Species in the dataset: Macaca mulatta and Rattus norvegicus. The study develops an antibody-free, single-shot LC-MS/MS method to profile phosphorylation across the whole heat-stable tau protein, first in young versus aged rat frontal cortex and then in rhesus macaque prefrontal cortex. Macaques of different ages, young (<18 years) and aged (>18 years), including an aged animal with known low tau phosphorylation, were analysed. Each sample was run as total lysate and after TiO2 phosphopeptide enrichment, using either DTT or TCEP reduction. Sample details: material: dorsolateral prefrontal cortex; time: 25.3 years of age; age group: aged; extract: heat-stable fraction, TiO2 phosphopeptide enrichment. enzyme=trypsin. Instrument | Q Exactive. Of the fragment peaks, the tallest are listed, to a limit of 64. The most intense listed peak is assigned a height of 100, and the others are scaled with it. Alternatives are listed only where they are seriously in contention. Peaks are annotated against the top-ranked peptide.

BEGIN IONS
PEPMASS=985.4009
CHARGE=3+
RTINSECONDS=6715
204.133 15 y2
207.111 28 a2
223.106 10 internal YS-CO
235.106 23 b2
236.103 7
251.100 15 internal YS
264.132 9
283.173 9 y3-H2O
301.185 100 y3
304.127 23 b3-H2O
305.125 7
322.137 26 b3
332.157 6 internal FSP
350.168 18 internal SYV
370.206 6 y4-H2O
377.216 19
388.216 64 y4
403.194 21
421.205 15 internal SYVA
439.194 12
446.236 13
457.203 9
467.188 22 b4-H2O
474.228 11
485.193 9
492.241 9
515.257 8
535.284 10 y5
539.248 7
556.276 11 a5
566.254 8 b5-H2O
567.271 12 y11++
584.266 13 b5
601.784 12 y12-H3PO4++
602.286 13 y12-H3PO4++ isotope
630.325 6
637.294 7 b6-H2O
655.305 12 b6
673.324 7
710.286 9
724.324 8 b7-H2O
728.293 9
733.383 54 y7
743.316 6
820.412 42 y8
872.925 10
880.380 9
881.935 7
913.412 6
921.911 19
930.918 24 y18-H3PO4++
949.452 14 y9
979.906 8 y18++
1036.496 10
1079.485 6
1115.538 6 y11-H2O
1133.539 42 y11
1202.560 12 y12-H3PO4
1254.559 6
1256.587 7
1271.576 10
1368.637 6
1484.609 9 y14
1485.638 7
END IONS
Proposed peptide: AYSYVASSS(+79.97)PPLS(+79.97)PSS(+79.97)PSESPTFSPGK (probable, 95%)
Mods: phosphorylation on S9, phosphorylation on S13 and phosphorylation on S16
Monoisotopic mass: 2953.1749 Da
Mass error: +2.0 ppm
Explained intensity: 71%
Neutral mass: 2953.181 Da
Order not shown by the fragments: A1-Y2, Y4-V5, S7-S9, P10-S13, P14-S16, P17-S18, P21-T22, G26-K27